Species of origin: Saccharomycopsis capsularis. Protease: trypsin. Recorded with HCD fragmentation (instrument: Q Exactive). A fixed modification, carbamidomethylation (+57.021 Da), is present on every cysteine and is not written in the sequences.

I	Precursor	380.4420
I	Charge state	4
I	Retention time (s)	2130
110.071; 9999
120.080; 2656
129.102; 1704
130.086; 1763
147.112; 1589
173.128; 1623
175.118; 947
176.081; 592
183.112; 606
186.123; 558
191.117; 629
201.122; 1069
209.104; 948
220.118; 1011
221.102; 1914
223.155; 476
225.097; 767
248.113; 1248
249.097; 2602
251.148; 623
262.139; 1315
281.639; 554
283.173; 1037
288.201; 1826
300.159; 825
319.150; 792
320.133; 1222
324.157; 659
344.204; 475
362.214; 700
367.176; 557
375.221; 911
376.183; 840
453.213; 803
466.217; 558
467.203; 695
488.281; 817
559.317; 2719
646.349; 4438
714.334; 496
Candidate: QHAFAHIDSHLDK (strong)
Elemental formula: C67H99N21O20
Bond coverage: 5 of 12
Protein: Translation elongation factor EF-3 (DASC09_002270, A0AAV5QDZ7)
Protein positions: 740-752
Measured neutral mass: 1517.739 Da
Fragment annotation: 110.07 -> imm. H, 120.08 -> imm. F, 249.10 -> b2-NH3, 130.09 -> y1-NH3, 129.10 -> y1-H2O, 147.11 -> y1, 262.14 -> y2, 248.11 -> b2-H2O, 320.13 -> b3-NH3, 209.10 -> internal HA, 375.22 -> y3, 376.18 -> parent-NH3(4+), 300.16 -> y5(2+), 319.15 -> b3-H2O, 225.10 -> internal SH, 467.20 -> b4-NH3, 251.15 -> internal HI, 466.22 -> b4-H2O, 714.33 -> y6, 223.16 -> internal HI-CO